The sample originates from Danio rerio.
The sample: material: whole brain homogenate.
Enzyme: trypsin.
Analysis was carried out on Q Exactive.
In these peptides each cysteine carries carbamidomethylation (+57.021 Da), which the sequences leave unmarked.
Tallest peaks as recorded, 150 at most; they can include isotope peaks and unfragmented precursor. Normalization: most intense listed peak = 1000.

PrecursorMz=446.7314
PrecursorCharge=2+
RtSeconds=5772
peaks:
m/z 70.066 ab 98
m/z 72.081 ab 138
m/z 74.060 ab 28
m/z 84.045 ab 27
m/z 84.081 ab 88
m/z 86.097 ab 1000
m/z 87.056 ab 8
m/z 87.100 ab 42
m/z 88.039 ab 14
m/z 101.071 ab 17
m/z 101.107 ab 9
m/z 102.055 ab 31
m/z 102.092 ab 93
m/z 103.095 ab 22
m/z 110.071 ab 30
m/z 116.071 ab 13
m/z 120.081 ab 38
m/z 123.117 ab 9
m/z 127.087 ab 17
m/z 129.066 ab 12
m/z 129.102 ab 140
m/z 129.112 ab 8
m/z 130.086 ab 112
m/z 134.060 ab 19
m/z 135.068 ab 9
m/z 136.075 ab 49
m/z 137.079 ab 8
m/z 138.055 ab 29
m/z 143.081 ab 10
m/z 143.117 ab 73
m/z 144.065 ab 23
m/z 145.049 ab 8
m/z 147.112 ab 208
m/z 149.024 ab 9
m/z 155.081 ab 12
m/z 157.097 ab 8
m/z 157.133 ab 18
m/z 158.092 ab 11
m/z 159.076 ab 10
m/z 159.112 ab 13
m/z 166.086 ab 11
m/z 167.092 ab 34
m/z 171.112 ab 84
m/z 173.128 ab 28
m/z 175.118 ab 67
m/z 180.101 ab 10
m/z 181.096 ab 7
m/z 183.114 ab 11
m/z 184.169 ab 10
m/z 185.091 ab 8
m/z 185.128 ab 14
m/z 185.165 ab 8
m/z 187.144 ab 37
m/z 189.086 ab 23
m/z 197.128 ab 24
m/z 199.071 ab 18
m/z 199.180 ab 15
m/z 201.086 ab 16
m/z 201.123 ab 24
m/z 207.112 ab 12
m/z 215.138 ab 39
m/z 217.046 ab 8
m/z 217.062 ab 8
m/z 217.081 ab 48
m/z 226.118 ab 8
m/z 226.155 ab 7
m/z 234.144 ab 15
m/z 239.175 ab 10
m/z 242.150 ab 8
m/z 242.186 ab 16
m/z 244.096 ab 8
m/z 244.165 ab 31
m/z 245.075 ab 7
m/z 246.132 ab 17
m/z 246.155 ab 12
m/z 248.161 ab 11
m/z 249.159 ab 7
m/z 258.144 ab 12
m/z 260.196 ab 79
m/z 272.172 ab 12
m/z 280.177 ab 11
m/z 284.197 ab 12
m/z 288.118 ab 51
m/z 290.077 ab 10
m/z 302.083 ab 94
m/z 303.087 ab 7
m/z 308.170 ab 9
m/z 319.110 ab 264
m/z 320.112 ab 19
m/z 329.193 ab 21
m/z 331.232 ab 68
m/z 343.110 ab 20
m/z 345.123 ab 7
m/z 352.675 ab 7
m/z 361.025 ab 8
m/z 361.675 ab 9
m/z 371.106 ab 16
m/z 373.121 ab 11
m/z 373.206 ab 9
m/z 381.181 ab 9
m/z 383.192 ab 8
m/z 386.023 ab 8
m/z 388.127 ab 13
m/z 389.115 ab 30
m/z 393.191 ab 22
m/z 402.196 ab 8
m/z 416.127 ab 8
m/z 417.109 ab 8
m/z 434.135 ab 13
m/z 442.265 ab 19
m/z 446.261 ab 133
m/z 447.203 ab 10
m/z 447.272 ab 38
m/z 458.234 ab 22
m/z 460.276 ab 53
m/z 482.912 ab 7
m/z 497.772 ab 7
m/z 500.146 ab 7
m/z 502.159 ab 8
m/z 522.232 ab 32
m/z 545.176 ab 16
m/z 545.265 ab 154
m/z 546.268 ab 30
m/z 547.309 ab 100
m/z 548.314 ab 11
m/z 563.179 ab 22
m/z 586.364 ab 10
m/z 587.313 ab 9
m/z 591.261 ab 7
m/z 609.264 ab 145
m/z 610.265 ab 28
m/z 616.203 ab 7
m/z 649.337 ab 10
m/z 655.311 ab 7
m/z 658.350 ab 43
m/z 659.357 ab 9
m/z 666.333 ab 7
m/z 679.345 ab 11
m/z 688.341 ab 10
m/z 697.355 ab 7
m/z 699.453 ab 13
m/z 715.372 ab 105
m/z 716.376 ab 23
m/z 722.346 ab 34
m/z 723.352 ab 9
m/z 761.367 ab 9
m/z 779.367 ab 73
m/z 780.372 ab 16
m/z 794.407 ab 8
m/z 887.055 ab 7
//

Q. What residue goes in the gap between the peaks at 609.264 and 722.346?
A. A gap of 113.082 fits leucine or isoleucine (L/I), residue mass 113.084.

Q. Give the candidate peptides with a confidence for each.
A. LGLSEM(+15.99)AR
Probability correct: 0.99

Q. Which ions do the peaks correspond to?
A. 84.045: imm(E-H2O), 86.097: imm(L/I), 87.100: imm(L/I) isotope, 102.055: imm(E), 129.112: imm(R), 143.117: a2, 158.092: y1-NH3, 171.112: b2, 175.118: y1, 246.155: y2, 258.144: internal GLS, 284.197: b3, 329.193: y3-CH4SO, 352.675: y6-H2O^2, 361.675: y6^2, 381.181: y7-H2O^2, 393.191: y3, 458.234: y4-CH4SO, 522.232: y4, 545.265: y5-CH4SO, 546.268: y5-CH4SO isotope, 609.264: y5, 610.265: y5 isotope, 658.350: y6-CH4SO, 659.357: y6-CH4SO isotope, 715.372: y7-CH4SO, 716.376: y7-CH4SO isotope, 722.346: y6, 723.352: y6 isotope, 779.367: y7, 780.372: y7 isotope

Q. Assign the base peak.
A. m/z 86.097, ion imm(L/I), the immonium ion of leucine or isoleucine.

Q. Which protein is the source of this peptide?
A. Calretinin (calb2a, Q6PC44), residues 171 to 178 (not unique: other genes encoding it, 1).

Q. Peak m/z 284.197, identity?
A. The peak at m/z 284.197 is b3: the first 3 residues (LGL), charge 1+.

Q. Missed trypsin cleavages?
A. No, none.